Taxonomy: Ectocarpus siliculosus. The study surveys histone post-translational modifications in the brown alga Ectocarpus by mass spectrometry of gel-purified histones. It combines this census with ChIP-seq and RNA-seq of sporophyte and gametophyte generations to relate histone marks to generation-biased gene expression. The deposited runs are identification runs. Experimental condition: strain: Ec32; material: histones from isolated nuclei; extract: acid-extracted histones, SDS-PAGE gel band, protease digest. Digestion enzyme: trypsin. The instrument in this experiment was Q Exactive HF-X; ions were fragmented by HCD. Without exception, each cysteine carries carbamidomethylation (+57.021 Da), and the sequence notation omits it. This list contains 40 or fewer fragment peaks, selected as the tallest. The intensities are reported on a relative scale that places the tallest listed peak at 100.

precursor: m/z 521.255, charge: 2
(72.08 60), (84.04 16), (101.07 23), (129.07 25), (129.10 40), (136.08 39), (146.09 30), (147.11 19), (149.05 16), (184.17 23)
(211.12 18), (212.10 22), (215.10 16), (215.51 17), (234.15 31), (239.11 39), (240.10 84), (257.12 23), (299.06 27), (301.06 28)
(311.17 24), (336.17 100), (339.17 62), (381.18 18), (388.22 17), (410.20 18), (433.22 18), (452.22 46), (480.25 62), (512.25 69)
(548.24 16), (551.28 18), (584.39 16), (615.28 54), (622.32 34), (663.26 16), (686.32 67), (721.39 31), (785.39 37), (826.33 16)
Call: QQVAYAM[Oxidation]SK
Estimated confidence: 99%
Also possible: none found
Mods: oxidation on M7 | Chemical formula: C44H72N12O15S | Theoretical neutral mass: 1040.4961 Da | Cleavages seen: 7 of 8 | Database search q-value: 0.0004 | Protein: Multifunctional fusion protein (rbcS, D1J7D7) | Residues: 21-29 | Taxon: Ectocarpus siliculosus | Precursor neutral mass: 1040.495 Da | Residues whose order the peaks leave open: none
Fragment annotation: {"72.08": "immonium V", "84.04": "immonium Q-NH3", "101.07": "a1", "129.10": "y1-H2O", "136.08": "immonium Y", "147.11": "y1", "234.15": "y2", "239.11": "b2-H2O", "240.10": "b2-NH3", "257.12": "b2", "339.17": "b3-NH3", "381.18": "y3", "388.22": "y4-CH4SO", "410.20": "b4-NH3", "452.22": "y4", "512.25": "precursor-H2O(2+)", "551.28": "y5-CH4SO", "615.28": "y5", "622.32": "y6-CH4SO", "686.32": "y6", "721.39": "y7-CH4SO", "785.39": "y7"}